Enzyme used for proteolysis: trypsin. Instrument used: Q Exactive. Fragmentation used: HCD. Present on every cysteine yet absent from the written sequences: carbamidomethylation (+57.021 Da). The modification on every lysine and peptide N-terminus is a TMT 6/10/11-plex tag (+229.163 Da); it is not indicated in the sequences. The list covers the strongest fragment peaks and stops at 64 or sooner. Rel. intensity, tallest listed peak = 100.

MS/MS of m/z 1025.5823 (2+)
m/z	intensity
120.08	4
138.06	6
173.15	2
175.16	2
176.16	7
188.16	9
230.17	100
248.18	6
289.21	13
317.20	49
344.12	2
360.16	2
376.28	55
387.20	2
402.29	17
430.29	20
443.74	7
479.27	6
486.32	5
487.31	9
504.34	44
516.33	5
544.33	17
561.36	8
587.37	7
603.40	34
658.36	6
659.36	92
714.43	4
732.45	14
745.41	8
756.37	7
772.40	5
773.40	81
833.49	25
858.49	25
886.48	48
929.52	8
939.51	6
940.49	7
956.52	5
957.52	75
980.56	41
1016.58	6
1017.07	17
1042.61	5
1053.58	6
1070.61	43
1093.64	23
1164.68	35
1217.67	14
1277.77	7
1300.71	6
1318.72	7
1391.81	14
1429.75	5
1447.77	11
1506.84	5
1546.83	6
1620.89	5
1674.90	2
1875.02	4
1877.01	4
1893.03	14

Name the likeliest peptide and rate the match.
SINDNIAIFTEVQK
Reliability: very strong

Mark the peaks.
tag ion (230.17), b4 (659.36), b5 (773.40), b7 (957.52), y1 (376.28), b1 (317.20), b6 (886.48), y2 (504.34), b8 (1070.61), y6 (980.56), y8 (1164.68), y3 (603.40), y5 (833.49), y13-H2O²⁺ (858.49), y7 (1093.64), b2 (430.29), a2 (402.29), b3 (544.33), p-NH3²⁺ (1017.07), y4 (732.45), y10 (1391.81), b9 (1217.67), a1 (289.21), b11 (1447.77), y2-NH3 (487.31), a7 (929.52), y11-NH3²⁺ (745.41), b7-NH3 (940.49), y9 (1277.77), b10 (1318.72), b5-NH3 (756.37), p-H2O²⁺ (1016.58), b12 (1546.83), b10-H2O (1300.71), b8-NH3 (1053.58), b7-H2O (939.51), y2-H2O (486.32), y12 (1620.89), y11 (1506.84), b11-H2O (1429.75), a3 (516.33), a8 (1042.61), y4-H2O (714.43), imm F (120.08), b13 (1674.90), internal NDN (344.12)

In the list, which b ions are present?
b1, b2, b3, b4, b5, b6, b7, b8, b9, b10, b11, b12 and b13.

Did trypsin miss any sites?
No, none.

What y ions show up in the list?
y1, y2, y3, y4, y5, y6, y7, y8, y9, y10, y11 and y12.